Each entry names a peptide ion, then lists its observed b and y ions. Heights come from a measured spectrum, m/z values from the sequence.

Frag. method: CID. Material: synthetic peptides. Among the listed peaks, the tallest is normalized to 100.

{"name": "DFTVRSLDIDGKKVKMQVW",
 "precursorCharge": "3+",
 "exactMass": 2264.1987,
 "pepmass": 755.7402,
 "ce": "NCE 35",
 "peak_mz": [304.166, 459.765, 523.813, 524.277, 552.323, 563.265, 609.837, 610.301, 619.320, 666.379, 674.349, 691.360, 706.352, 723.892, 738.396, 780.434, 787.930, 790.428, 819.436, 851.978, 902.001, 917.498, 918.523, 934.463, 981.527, 1002.059, 1031.062, 1046.618, 1047.547, 1103.639, 1162.574, 1219.595, 1347.690],
 "height": [8, 8, 3, 3, 36, 5, 5, 8, 10, 72, 8, 18, 15, 15, 38, 3, 13, 21, 15, 15, 10, 15, 28, 100, 38, 8, 36, 3, 18, 3, 62, 8, 5],
 "label": ["y2", "y7²⁺", "y8²⁺", "b9²⁺", "y9²⁺", "y4", "y10²⁺", "b11²⁺", "b5", "y11²⁺", "b12²⁺", "y5", "b6", "y12²⁺", "b13²⁺", "y13²⁺", "b14²⁺", "y6", "b7", "b15²⁺", "y15²⁺", "b16²⁺", "y7", "b8", "b17²⁺", "y17²⁺", "b18²⁺", "y8", "b9", "y9", "b10", "b11", "b12"]}

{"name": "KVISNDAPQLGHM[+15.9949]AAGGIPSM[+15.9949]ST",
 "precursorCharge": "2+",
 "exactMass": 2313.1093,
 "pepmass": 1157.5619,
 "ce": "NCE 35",
 "peak_mz": [441.165, 538.218, 542.330, 651.302, 657.357, 708.323, 728.394, 765.345, 793.869, 825.446, 832.415, 836.382, 888.957, 907.419, 937.483, 953.505, 980.999, 1043.980, 1054.454, 1066.589, 1093.514, 1098.033, 1123.611, 1191.513, 1248.535, 1260.670, 1361.619, 1407.705, 1478.742, 1549.779, 1586.730, 1606.801, 1657.767, 1663.822, 1772.794, 1776.906, 1886.837, 1973.869],
 "height": [1, 76, 1, 4, 29, 2, 20, 6, 1, 2, 2, 4, 22, 3, 5, 8, 4, 1, 16, 26, 43, 15, 8, 5, 15, 13, 5, 7, 8, 26, 32, 6, 28, 5, 2, 100, 2, 5],
 "label": ["y4", "y5", "b5", "y6", "b6", "y7", "b7", "y8", "y16²⁺", "b8", "b17²⁺", "y9", "b18²⁺", "y10", "b19²⁺", "b9", "b20²⁺", "y21²⁺", "y11", "b10", "y22²⁺", "b22²⁺", "b11", "y12", "y13", "b12", "y14", "b13", "b14", "b15", "y16", "b16", "y17", "b17", "y18", "b18", "y19", "y20"]}

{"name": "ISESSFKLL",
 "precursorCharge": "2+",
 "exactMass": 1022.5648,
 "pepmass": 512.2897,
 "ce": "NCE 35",
 "peak_mz": [201.123, 245.186, 260.678, 304.194, 330.166, 347.710, 373.281, 390.200, 412.232, 417.198, 446.742, 455.748, 504.230, 520.349, 607.381, 651.298, 694.413, 779.393, 823.456, 892.477, 910.488],
 "height": [20, 22, 1, 3, 4, 1, 10, 12, 14, 11, 100, 17, 72, 13, 19, 7, 34, 43, 48, 59, 23],
 "label": ["b2", "y2", "y4²⁺", "y5²⁺", "b3", "y6²⁺", "y3", "b7²⁺", "y7²⁺", "b4", "b8²⁺", "y8²⁺", "b5", "y4", "y5", "b6", "y6", "b7", "y7", "b8", "y8"]}

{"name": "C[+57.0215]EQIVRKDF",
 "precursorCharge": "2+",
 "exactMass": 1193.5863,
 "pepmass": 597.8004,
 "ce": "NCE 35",
 "peak_mz": [281.113, 283.158, 290.081, 409.208, 418.139, 453.264, 457.747, 515.261, 517.785, 531.223, 565.309, 630.292, 664.378, 777.462, 786.393, 905.520, 914.488],
 "height": [6, 9, 18, 12, 29, 9, 12, 100, 6, 12, 41, 3, 29, 21, 15, 29, 9],
 "label": ["y2", "y4²⁺", "b2", "y3", "b3", "y7²⁺", "b7²⁺", "b8²⁺", "y8²⁺", "b4", "y4", "b5", "y5", "y6", "b6", "y7", "b7"]}

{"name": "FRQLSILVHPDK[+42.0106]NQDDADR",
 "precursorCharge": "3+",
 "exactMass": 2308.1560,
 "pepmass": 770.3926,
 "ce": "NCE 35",
 "peak_mz": [273.163, 296.122, 304.177, 360.151, 361.183, 373.221, 417.173, 429.763, 432.235, 476.210, 479.298, 502.226, 545.319, 547.827, 559.739, 591.237, 596.353, 608.265, 632.352, 653.867, 676.795, 719.295, 726.329, 738.920, 745.436, 782.871, 795.941, 833.338, 839.413, 858.520, 859.970, 882.929, 917.484, 939.471, 957.588, 974.997, 1003.444, 1010.516, 1068.029, 1081.551, 1094.647, 1118.471, 1191.700, 1215.524, 1306.727, 1352.583, 1451.651],
 "height": [1, 1, 5, 4, 22, 3, 1, 5, 2, 25, 4, 6, 5, 51, 5, 9, 5, 89, 13, 17, 49, 15, 29, 43, 19, 5, 7, 16, 6, 31, 11, 8, 25, 11, 88, 45, 32, 8, 53, 9, 67, 15, 3, 100, 4, 8, 1],
 "label": ["b4²⁺", "y5²⁺", "b2", "y6²⁺", "y3", "b6²⁺", "y7²⁺", "b7²⁺", "b3", "y4", "b8²⁺", "y8²⁺", "b4", "b9²⁺", "y9²⁺", "y5", "b10²⁺", "y10²⁺", "b5", "b11²⁺", "y11²⁺", "y6", "y12²⁺", "b12²⁺", "b6", "y13²⁺", "b13²⁺", "y7", "y14²⁺", "b7", "b14²⁺", "y15²⁺", "b15²⁺", "y16²⁺", "b8", "b16²⁺", "y8", "b17²⁺", "b18²⁺", "y18²⁺", "b9", "y9", "b10", "y10", "b11", "y11", "y12"]}

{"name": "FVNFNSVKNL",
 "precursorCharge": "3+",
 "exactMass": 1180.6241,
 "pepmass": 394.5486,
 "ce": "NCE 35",
 "peak_mz": [132.102, 237.158, 247.144, 280.674, 337.695, 361.187, 374.240, 468.251, 468.751, 473.308, 508.255, 517.785, 525.772, 560.340, 674.383],
 "height": [38, 5, 8, 24, 35, 5, 30, 14, 5, 5, 8, 11, 100, 81, 14],
 "label": ["y1", "y4²⁺", "b2", "y5²⁺", "y6²⁺", "b3", "y3", "y8²⁺", "b8²⁺", "y4", "b4", "y9²⁺", "b9²⁺", "y5", "y6"]}

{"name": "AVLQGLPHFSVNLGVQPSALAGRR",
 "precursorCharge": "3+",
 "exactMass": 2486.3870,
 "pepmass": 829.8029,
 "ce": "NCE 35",
 "peak_mz": [469.277, 582.361, 730.432, 762.934, 766.933, 836.468, 904.998, 953.524, 1010.066, 1038.577, 1102.606, 1159.148],
 "height": [2, 3, 4, 4, 2, 2, 3, 100, 6, 31, 12, 7],
 "label": ["b5", "b6", "y7", "y15²⁺", "b15²⁺", "y16²⁺", "y17²⁺", "y18²⁺", "y19²⁺", "y20²⁺", "y21²⁺", "y22²⁺"]}

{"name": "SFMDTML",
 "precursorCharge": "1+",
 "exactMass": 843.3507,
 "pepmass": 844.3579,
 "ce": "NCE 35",
 "peak_mz": [364.190, 366.148, 479.217, 481.175, 582.223, 610.258, 713.263],
 "height": [1, 2, 4, 11, 28, 7, 100],
 "label": ["y3", "b3", "y4", "b4", "b5", "y5", "b6"]}

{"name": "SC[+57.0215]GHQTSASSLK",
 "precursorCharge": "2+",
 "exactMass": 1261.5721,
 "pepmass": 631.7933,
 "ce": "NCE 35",
 "peak_mz": [260.197, 305.091, 347.229, 415.167, 434.261, 442.150, 479.751, 505.298, 508.262, 558.741, 570.209, 588.277, 592.330, 671.257, 693.378, 821.436, 829.326, 916.358, 958.495, 1003.390, 1015.517, 1116.474],
 "height": [7, 10, 26, 5, 2, 33, 12, 7, 62, 12, 100, 24, 40, 19, 71, 86, 12, 17, 31, 10, 38, 31],
 "label": ["y2", "b3", "y3", "b8²⁺", "y4", "b4", "y9²⁺", "y5", "y10²⁺", "b11²⁺", "b5", "y11²⁺", "y6", "b6", "y7", "y8", "b8", "b9", "y9", "b10", "y10", "b11"]}

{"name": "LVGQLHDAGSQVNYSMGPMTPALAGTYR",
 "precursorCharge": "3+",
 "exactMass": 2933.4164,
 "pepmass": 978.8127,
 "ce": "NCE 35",
 "peak_mz": [338.182, 424.735, 439.230, 489.754, 496.251, 553.783, 567.289, 589.305, 603.317, 617.816, 648.383, 660.339, 680.373, 683.336, 726.852, 741.870, 751.410, 763.410, 785.386, 808.384, 834.447, 848.462, 850.907, 865.405, 879.417, 891.468, 914.940, 927.944, 949.510, 993.464, 1022.485, 1043.988, 1050.996, 1080.551, 1086.514, 1092.514, 1106.559, 1128.033, 1177.603, 1184.575, 1205.627, 1212.557, 1220.093, 1234.625, 1269.099, 1299.128, 1319.670, 1361.639, 1365.665, 1380.660, 1452.697, 1482.734, 1569.766, 1615.761, 1700.806, 1729.804, 1757.828],
 "height": [2, 2, 2, 1, 12, 2, 14, 26, 2, 17, 1, 4, 6, 8, 4, 14, 3, 2, 14, 7, 9, 100, 20, 13, 44, 3, 3, 3, 23, 5, 3, 56, 3, 4, 2, 2, 7, 5, 57, 11, 14, 7, 17, 61, 1, 4, 6, 2, 12, 3, 14, 7, 5, 2, 10, 1, 13],
 "label": ["y2", "y8²⁺", "y3", "b10²⁺", "y4", "b11²⁺", "y5", "y11²⁺", "b12²⁺", "y12²⁺", "b6", "b13²⁺", "y6", "y13²⁺", "y14²⁺", "b14²⁺", "y7", "b7", "b15²⁺", "y15²⁺", "b8", "y8", "b16²⁺", "y16²⁺", "b17²⁺", "b9", "y17²⁺", "b18²⁺", "y9", "b19²⁺", "y19²⁺", "b20²⁺", "y20²⁺", "y10", "y21²⁺", "b21²⁺", "b11", "b22²⁺", "y11", "b23²⁺", "b12", "y23²⁺", "b24²⁺", "y12", "y24²⁺", "b26²⁺", "b13", "y26²⁺", "y13", "b27²⁺", "y14", "b14", "b15", "y15", "b16", "y16", "b17"]}